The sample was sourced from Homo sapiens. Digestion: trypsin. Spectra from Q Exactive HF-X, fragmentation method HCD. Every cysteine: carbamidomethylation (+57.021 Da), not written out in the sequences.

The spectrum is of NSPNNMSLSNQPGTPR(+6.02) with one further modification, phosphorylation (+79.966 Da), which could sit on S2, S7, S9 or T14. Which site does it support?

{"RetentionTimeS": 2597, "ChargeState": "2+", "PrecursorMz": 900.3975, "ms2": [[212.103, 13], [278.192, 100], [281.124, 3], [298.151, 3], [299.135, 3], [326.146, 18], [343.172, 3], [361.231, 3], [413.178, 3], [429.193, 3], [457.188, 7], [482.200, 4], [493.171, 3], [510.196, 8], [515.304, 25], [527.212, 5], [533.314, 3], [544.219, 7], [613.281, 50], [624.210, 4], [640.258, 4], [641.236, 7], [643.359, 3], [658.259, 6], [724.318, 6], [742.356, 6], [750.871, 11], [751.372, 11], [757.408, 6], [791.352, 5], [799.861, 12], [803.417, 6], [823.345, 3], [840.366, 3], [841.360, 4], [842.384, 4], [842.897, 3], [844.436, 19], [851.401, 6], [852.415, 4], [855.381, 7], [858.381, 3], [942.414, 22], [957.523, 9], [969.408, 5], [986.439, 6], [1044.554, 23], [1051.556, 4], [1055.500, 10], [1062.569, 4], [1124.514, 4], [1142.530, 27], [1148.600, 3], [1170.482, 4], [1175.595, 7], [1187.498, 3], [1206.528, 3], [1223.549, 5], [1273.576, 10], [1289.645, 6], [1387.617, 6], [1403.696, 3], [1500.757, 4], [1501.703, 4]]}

Ion evidence (y5 at 613.281 and y7 at 855.381) fits T14, not S9. ion(s): y5 at 613.281, y8 at 942.414 and y9 at 1055.500 | fits: T14 | does not fit: S7. y5 at 613.281, y8 at 942.414 and y10 at 1142.530 can be explained by T14 but not by S2. The answer is T14, corresponding to NSPNNMSLSNQPGT(+79.97)PR(+6.02).

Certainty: 99%
Assignments: 278.19 y2, 613.28 y5, 855.38 y7, 942.41 y8, 1055.50 y9, 1142.53 y10, 1273.58 y11, 1387.62 y12, 799.86 y14++, 299.14 b3, 413.18 b4, 658.26 b6, 858.38 b8, 361.23 y3-H3PO4, 515.30 y5-H3PO4, 643.36 y6-H3PO4, 724.32 y6-NH3, 757.41 y7-H3PO4, 844.44 y8-H3PO4, 957.52 y9-H3PO4, 1044.55 y10-H3PO4, 1124.51 y10-H2O, 1175.60 y11-H3PO4, 1289.65 y12-H3PO4, 750.87 y14-H3PO4++, 791.35 y14-NH3++, 281.12 b3-H2O, 510.20 b5-NH3, 640.26 b6-H2O, 641.24 b6-NH3, 840.37 b8-H2O, 841.36 b8-NH3, 1170.48 b11-NH3, 851.40 precursor-H3PO4++, 212.10 internal PN, 326.15 internal PNN, 457.19 internal PNNM, 544.22 internal PNNMS, 751.37 y14-H3PO4++ isotope